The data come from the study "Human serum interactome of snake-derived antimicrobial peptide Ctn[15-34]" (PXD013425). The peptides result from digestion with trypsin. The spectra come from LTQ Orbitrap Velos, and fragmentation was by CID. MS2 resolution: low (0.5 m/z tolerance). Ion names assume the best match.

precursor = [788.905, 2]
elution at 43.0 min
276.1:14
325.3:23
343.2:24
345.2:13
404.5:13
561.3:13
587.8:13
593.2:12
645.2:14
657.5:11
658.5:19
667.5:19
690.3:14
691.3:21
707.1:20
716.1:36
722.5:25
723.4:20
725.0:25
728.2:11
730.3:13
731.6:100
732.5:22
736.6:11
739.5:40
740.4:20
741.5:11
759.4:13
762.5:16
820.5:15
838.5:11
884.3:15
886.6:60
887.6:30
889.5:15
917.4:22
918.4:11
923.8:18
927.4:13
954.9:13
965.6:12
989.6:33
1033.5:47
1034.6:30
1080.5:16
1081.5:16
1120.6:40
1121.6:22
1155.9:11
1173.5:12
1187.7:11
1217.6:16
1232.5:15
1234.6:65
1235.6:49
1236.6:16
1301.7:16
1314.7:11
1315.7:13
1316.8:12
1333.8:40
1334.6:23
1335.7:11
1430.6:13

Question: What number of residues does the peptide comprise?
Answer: Residues: 13.

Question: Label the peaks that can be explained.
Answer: y2 (276.1), b3-H2O (325.3), b3 (343.2), y11 2+ (667.5), b6 (691.3), b12 2+ (716.1), y12 2+ (731.6), y6 (739.5), y6 isotope (740.4), b7 (838.5), y7 (886.6), y7 isotope (887.6), y8 (1033.5), y8 isotope (1034.6), y9 (1120.6), y9 isotope (1121.6), b10 (1173.5), y10-NH3 (1217.6), y10 (1234.6), y10 isotope (1235.6), b11 (1301.7), y11-H2O (1315.7), y11-H2O isotope (1316.8), y11 (1333.8), y11 isotope (1334.6), b12 (1430.6)

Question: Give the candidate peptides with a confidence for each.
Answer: DKVNSFFSTFKEK, 99%

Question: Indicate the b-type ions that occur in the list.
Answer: b3, b6, b7, b10, b11 and b12.